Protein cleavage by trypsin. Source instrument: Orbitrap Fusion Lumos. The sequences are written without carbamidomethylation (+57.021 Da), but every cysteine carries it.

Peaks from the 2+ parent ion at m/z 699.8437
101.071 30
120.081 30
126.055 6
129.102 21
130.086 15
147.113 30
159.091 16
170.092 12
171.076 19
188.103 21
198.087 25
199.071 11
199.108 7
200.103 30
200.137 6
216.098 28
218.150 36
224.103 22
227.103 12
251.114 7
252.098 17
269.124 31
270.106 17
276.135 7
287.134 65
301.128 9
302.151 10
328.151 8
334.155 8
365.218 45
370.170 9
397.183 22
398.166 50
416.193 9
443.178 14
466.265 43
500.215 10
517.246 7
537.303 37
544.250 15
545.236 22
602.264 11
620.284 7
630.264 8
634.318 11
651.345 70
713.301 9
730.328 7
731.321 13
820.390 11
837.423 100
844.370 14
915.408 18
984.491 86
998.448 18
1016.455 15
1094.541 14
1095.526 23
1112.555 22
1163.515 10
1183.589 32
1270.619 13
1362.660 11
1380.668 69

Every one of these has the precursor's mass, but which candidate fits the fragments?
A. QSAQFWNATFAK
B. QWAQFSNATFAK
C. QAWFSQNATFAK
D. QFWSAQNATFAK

Final answer: A, QSAQFWNATFAK.

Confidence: 99%
Matched peaks: 101.071 is a1 | 120.081 is Imm-F | 129.102 is y1-18 | 130.086 is y1-17 | 147.113 is y1 | 159.091 is Imm-W | 188.103 is a2 | 198.087 is b2-18 | 199.071 is b2-17 | 200.103 is int AQ | 200.137 is y2-18 | 216.098 is b2 | 218.150 is y2 | 269.124 is b3-18 | 270.106 is b3-17 | 276.135 is int QF | 287.134 is b3 | 301.128 is int WN | 334.155 is int FW | 365.218 is y3 | 397.183 is b4-18 | 398.166 is b4-17 | 466.265 is y4 | 537.303 is y5 | 544.250 is b5-18 | 545.236 is b5-17 | 634.318 is y6-17 | 651.345 is y6 | 730.328 is b6-18 | 731.321 is b6-17 | 837.423 is y7 | 844.370 is b7-18 | 915.408 is b8-18 | 984.491 is y8 | 1016.455 is b9-18 | 1094.541 is y9-18 | 1095.526 is y9-17 | 1112.555 is y9 | 1163.515 is b10-18 | 1183.589 is y10 | 1270.619 is y11